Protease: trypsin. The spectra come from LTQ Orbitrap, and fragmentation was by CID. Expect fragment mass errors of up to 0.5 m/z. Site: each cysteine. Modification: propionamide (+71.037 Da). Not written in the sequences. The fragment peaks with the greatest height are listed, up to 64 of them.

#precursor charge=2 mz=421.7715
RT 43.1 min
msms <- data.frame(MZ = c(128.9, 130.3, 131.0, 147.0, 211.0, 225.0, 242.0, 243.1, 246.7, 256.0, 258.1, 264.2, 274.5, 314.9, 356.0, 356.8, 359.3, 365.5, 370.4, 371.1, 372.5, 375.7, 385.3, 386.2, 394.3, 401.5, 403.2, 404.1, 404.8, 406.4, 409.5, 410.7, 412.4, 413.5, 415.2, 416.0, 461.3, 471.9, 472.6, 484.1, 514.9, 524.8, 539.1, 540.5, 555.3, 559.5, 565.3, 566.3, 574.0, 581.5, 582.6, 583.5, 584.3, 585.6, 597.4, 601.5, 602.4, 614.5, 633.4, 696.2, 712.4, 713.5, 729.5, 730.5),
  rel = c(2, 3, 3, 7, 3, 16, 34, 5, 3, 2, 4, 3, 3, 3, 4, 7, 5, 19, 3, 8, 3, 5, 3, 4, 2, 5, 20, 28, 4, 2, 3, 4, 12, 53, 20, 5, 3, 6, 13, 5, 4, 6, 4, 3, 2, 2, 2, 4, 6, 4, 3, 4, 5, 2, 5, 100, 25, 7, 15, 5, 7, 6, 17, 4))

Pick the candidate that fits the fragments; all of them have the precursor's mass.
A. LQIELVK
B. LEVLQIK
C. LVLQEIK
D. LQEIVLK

D, peptide LQEIVLK.

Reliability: very strong
What each peak is:
y1 147.0
y3 359.3
y4 472.6
y5 601.5
y6 729.5
y6++ 365.5
b2 242.0
b3 371.1
b4 484.1
b6 696.2
b2-NH3 225.0
b5-H2O 565.3
b5-NH3 566.3
y5 isotope 602.4
y6 isotope 730.5